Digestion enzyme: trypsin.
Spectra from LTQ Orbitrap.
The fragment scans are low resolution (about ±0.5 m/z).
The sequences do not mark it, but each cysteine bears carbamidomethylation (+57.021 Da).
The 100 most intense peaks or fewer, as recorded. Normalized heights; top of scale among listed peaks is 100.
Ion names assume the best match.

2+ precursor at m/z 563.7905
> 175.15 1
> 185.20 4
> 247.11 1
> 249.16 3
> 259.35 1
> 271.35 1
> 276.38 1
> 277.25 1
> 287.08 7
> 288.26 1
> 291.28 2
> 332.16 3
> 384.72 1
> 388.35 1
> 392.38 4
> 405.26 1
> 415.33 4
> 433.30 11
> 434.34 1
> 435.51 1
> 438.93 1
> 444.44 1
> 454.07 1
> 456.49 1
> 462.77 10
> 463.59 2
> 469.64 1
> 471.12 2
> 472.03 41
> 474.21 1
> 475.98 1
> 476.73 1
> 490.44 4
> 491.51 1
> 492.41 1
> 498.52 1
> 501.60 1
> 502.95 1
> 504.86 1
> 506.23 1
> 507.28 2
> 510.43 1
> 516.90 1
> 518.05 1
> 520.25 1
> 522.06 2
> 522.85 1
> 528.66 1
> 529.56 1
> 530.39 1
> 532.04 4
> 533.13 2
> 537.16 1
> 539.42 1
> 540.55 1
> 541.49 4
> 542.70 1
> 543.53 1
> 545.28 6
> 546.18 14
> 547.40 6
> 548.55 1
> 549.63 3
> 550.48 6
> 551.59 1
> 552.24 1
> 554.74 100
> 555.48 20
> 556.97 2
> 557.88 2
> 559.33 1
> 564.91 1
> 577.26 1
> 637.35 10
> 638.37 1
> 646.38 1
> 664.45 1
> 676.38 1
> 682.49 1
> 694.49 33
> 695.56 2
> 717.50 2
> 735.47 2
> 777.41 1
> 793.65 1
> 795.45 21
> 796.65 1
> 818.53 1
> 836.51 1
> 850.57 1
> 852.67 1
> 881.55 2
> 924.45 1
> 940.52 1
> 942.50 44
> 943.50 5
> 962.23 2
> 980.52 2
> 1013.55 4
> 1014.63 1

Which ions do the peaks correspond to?
392.38 -> y4; 550.48 -> y6 +SA; 637.35 -> y7 +S; 694.49 -> y8 +G; 795.45 -> y9 +T; 942.50 -> y10 +F; 472.03 -> y10(2+); 1013.55 -> y11 +A; 185.20 -> b2 +IA; 332.16 -> b3 +F; 433.30 -> b4 +T; 490.44 -> b5 +G; 735.47 -> b8 +SSA; 462.77 -> y10-18(2+); 415.33 -> b4-18; 554.74 -> prec-18(2+); 434.34 -> b4 M+1; 491.51 -> b5 M+1; 551.59 -> y6 M+1; 638.37 -> y7 M+1; 695.56 -> y8 M+1; 796.65 -> y9 M+1; 943.50 -> y10 M+1; 1014.63 -> y11 M+1

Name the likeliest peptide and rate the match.
1. IAFTGSSATGSK, probability 0.99

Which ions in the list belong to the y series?
y4, y6, y7, y8, y9, y10 and y11.

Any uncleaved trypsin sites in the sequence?
No missed sites.

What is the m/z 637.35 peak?
At m/z 637.35 the ion is y7, which denotes the last 7 residues (SSATGSK), charge 1+.

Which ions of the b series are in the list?
b2, b3, b4, b5 and b8.